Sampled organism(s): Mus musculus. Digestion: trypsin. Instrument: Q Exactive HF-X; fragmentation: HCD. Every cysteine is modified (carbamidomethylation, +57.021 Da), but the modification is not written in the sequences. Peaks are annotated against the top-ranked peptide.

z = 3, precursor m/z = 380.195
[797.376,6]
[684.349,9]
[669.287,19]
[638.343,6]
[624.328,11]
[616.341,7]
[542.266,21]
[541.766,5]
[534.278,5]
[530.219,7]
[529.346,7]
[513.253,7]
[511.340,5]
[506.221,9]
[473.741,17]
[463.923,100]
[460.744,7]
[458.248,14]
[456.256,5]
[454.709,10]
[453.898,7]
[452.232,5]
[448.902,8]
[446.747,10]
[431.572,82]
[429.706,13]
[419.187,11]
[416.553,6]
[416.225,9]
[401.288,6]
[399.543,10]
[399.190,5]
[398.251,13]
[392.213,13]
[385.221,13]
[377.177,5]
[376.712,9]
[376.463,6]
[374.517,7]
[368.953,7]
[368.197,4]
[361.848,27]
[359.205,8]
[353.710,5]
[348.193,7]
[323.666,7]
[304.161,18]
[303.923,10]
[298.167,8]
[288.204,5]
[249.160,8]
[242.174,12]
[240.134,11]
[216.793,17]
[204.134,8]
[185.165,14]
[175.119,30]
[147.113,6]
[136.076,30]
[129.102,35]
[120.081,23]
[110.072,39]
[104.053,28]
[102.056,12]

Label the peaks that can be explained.
175.119,y1
377.177,y3
506.221,y4
669.287,y5
797.376,y6
399.190,y6^2+
513.253,y8^2+
454.709,y7-18^2+
616.341,b5-17
185.165,a2
374.517,prec-17^3+
102.056,Imm-E
136.076,Imm-Y

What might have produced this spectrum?
LVEKYESDR
P(correct): 0.99

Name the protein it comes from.
Protein disulfide-isomerase A5 (Pdia5, Q921X9), residues 482 to 490.

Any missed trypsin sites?
1 altogether: after K4.